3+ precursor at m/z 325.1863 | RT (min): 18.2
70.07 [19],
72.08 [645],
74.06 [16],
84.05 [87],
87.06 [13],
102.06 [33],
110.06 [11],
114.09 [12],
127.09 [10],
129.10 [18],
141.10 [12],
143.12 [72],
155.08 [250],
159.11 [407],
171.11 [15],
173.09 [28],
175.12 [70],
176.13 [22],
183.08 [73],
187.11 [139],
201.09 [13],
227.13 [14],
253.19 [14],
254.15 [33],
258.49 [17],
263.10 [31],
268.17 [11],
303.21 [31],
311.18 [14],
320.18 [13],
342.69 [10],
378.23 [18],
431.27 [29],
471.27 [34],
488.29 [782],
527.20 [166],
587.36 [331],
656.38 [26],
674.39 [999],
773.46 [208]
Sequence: EAVSVGQKR (confidence 99%)
Mods: none | Chemical formula: C40H72N14O14 | Monoisotopic mass: 972.5352 Da | Matched intensity: 86% | Backbone bonds with an ion: 7 of 8 | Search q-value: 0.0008 | From protein: Polyamine-transporting ATPase 13A2 (ATP13A2, Q9NQ11) | Protein's organism: Homo sapiens | Neutral mass: 972.537 Da | Stretches of unproven order: E1-A2
Assigned peaks: 72.08: imm. V, 84.05: imm. E-H2O, 102.06: a1, 143.12: AV-CO internal, 159.11: VS-CO internal, 171.11: AV internal, 173.09: a2, 175.12: y1, 183.08: b2-H2O, 187.11: VS internal, 201.09: b2, 258.49: y7^3+, 303.21: y2, 378.23: y7-H2O^2+, 431.27: y3, 471.27: y4-NH3, 488.29: y4, 587.36: y5, 656.38: y6-H2O, 674.39: y6, 773.46: y7

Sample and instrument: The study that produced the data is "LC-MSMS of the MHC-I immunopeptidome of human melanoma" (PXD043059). Species of origin: Homo sapiens. Conditions of this sample: extract: MHC class I immunoprecipitated peptides. Enzyme field: none; sample not digested. Note that the instrument was orbitrap.